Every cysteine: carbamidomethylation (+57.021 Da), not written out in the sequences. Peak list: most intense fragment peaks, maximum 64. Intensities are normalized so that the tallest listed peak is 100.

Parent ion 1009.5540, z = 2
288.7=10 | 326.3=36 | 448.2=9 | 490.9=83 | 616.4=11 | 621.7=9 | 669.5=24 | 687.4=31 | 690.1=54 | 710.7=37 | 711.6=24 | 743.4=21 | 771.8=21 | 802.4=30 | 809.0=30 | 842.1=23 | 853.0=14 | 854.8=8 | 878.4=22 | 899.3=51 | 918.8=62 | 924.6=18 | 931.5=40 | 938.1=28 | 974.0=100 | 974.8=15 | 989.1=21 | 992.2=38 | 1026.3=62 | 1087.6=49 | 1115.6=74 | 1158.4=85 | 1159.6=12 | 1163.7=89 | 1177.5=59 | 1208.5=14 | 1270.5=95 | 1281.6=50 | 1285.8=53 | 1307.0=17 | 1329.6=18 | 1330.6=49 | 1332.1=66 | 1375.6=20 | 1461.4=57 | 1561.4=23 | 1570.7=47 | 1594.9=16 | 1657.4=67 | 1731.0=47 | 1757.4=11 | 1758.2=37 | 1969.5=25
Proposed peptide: NKTLTEDEIATILQSTLK (very strong)
Modified residues: none
Theoretical neutral mass: 2017.0943 Da
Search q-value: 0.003
Protein: Serine/threonine-protein kinase 4 (STK4, Q13043)
Residues: 118-135
Precursor neutral mass: 2017.093 Da
Assignments: 448.2 [y4+] | 1087.6 [y10+] | 687.4 [b6+] | 931.5 [b8+ +DE] | 1115.6 [b10+ +IA] | 1329.6 [b12+ +TI] | 1570.7 [b14+ +LQ] | 326.3 [b3-H2O+] | 669.5 [b6-H2O+] | 802.4 [y7+ or b7+]

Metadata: The sample originates from Homo sapiens. Sample conditions: material: cultured cells; health: colorectal cancer; mixed cell lines: SW480 (non-metastatic) and SW620 (metastatic). Protein digestion was performed with trypsin. Data were collected on LTQ Orbitrap Velos. Expect fragment mass errors of up to 0.5 m/z.